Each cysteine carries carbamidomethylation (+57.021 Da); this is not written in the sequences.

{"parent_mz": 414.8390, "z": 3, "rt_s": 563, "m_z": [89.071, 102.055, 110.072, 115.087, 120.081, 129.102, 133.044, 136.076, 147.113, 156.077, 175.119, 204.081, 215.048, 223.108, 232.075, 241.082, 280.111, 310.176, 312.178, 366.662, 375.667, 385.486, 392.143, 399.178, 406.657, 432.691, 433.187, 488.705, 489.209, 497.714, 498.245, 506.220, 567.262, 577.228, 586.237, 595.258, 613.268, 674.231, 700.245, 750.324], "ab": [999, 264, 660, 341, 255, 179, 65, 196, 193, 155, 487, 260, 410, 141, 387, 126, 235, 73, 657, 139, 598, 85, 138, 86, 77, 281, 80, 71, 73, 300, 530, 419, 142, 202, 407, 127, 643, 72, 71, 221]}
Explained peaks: y1 (175.119), y2 (312.178), y4 (498.245), y5 (613.268), y6 (750.324), y6 2+ (375.667), y7 2+ (432.691), y8 2+ (506.220), y9 2+ (586.237), b2 (232.075), y5-H2O (595.258), y6-H2O 2+ (366.662), y8-NH3 2+ (497.714), y9-H2O 2+ (577.228), a2 (204.081), internal FNH (399.178), immonium E (102.055), immonium H (110.072), immonium F (120.081), immonium C(cam) (133.044)
Sequences that fit:
- ACFNHN[+0.9840]GEHR (90%)
Modifications: deamidation on N6
Elemental formula: C50H71N19O17S
Mass error: -3.6 ppm

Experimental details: The analysed material came from Homo sapiens. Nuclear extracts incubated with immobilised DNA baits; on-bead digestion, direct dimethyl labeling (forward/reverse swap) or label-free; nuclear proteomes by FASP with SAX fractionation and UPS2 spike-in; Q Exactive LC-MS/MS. Sample conditions: material: peripheral blood mononuclear cell nuclear extract; treatment: none (nuclear proteome); extract: nuclear extract, FASP digest; method: label-free, SAX fractionation; fraction: SAX pH 4. Fragmentation used: HCD.